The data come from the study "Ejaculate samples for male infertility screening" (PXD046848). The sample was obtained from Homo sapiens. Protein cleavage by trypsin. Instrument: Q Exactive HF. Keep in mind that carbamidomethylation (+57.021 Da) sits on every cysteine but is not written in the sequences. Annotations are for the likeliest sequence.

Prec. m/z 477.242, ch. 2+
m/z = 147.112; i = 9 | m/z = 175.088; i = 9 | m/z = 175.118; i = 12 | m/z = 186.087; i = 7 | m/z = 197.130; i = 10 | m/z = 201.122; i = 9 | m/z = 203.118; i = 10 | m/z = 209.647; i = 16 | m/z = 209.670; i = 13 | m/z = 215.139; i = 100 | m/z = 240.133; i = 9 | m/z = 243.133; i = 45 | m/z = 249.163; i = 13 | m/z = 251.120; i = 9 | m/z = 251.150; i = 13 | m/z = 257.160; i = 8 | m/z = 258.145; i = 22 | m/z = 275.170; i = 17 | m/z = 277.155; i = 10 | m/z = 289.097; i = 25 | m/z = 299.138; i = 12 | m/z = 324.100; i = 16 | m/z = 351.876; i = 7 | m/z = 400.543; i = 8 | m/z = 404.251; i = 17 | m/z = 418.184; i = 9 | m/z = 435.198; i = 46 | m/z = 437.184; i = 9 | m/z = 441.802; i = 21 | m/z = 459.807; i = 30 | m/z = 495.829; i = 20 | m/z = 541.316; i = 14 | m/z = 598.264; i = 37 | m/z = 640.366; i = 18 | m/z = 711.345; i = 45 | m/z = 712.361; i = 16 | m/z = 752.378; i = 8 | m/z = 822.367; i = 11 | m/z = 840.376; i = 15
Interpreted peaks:
mz,ion
147.112,y1
275.170,y2
435.198,y3
598.264,y4
711.345,y5
243.133,b2
257.160,y2-H2O
258.145,y2-NH3
215.139,a2
277.155,internal-LY
289.097,internal-CQ
324.100,internal-YC
437.184,internal-LYC
Suggested sequence: LELYCQK, probability 99%
Elemental formula: C42H68N10O13S
Theoretical neutral mass: 952.4688 Da
Share of listed intensity explained: 54%
Bond coverage: 5 of 6
Organism: Homo sapiens
Precursor neutral mass: 952.469 Da
Order not fixed by the main ion series: L1-E2